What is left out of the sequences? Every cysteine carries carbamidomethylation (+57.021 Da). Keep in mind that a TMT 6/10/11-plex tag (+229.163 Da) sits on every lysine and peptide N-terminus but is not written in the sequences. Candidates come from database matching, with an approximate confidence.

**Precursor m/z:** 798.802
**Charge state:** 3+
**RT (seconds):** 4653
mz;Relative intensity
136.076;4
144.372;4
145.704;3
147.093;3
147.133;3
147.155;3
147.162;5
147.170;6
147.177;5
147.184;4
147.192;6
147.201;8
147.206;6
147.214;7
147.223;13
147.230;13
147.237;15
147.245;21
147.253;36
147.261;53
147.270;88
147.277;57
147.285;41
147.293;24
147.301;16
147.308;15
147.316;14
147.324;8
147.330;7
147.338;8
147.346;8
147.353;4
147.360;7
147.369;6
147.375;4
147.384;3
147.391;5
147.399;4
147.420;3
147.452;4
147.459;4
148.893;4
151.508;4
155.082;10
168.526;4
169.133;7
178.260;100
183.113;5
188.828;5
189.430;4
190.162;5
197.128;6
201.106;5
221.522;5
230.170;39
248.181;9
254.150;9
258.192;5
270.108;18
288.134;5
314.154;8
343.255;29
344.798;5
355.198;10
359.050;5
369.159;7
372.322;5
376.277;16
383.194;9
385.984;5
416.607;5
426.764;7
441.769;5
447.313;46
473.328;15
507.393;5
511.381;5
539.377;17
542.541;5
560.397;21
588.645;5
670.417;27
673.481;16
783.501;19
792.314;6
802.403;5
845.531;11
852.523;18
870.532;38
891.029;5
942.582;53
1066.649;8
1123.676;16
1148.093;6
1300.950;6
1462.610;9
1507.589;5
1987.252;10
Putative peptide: LPVMLSPVGPMTPGDLIAK
Conf.: very strong, 99%
Modified residues: only the fixed ones
Cleavages seen: 13 of 18
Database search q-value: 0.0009
Observed mass: 2393.384 Da
Ions assigned:
230.170	intact tag
254.150	internal PVG
270.108	internal PGD
343.255	b1
376.277	y1
383.194	internal PGDL
447.313	y2
511.381	a3
539.377	b3
560.397	y3
670.417	b4
673.481	y4
783.501	b5
845.531	y6
852.523	b6-H2O
870.532	b6
942.582	y7
1066.649	b8
1123.676	b9

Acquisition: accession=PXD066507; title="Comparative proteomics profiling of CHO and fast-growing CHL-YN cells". Species sampled: Cricetulus griseus. Recorded for this sample: tmt channels: CHO-K1-IgG cells, CHL-YN-IgG cells, lung tissue (triplicates); fraction: 23. Proteins were digested with trypsin. Spectra from Orbitrap Fusion Lumos, fragmentation method HCD.